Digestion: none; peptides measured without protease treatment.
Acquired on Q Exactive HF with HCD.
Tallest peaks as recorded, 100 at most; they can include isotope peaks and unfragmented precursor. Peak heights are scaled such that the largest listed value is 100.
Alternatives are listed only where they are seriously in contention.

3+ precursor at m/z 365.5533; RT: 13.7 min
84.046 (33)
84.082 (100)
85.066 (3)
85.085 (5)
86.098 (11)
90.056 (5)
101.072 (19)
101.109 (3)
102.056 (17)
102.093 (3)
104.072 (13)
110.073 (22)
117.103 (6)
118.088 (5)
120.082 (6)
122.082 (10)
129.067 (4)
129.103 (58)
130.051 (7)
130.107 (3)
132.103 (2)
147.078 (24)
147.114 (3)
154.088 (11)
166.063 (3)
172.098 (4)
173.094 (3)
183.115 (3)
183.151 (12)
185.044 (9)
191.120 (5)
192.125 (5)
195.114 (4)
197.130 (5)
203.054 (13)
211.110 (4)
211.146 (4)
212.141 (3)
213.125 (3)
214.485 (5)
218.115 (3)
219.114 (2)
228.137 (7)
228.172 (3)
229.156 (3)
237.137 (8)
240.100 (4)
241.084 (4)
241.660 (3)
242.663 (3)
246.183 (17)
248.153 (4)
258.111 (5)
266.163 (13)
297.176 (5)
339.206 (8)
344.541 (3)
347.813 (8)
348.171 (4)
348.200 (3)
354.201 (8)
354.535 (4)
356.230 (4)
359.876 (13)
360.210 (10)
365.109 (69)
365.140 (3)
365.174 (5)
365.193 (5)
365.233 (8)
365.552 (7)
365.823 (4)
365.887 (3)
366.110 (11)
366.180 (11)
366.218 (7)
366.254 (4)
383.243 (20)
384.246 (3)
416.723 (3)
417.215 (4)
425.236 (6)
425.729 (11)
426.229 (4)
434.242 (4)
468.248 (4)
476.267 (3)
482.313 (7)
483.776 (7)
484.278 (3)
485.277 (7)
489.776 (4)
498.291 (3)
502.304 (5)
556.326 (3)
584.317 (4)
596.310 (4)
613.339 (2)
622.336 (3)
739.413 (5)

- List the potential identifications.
  KVQEQVHKV, probability 0.99

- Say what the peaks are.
  118.088 → y1
246.183 → y2
383.243 → y3
192.125 → y3++
482.313 → y4
241.660 → y4++
739.413 → y6
434.242 → y7++
483.776 → y8++
228.172 → b2
356.230 → b3
485.277 → b4
613.339 → b5
425.236 → b7++
229.156 → y2-NH3
365.233 → y3-H2O
297.176 → y5-NH3++
425.729 → y7-NH3++
211.146 → b2-NH3
339.206 → b3-NH3
468.248 → b4-NH3
596.310 → b5-NH3
416.723 → b7-NH3++
101.109 → a1
359.876 → precursor-NH3+++
365.552 → precursor+++
365.193 → internal QVH
84.046 → imm(E-H2O)
84.082 → imm(K-NH3)
101.072 → imm(Q)
102.056 → imm(E)
110.073 → imm(H)
85.085 → imm(K-NH3) isotope
360.210 → precursor-NH3+++ isotope
365.887 → precursor+++ isotope
384.246 → y3 isotope
426.229 → y7-NH3++ isotope
484.278 → y8++ isotope

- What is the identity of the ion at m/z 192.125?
  Ion: y3++. m/z: 192.125. Corresponds to the last 3 residues (HKV), charge 2+.

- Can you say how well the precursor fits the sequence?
  Error +12.5 ppm vs. calculated m/z 365.5487.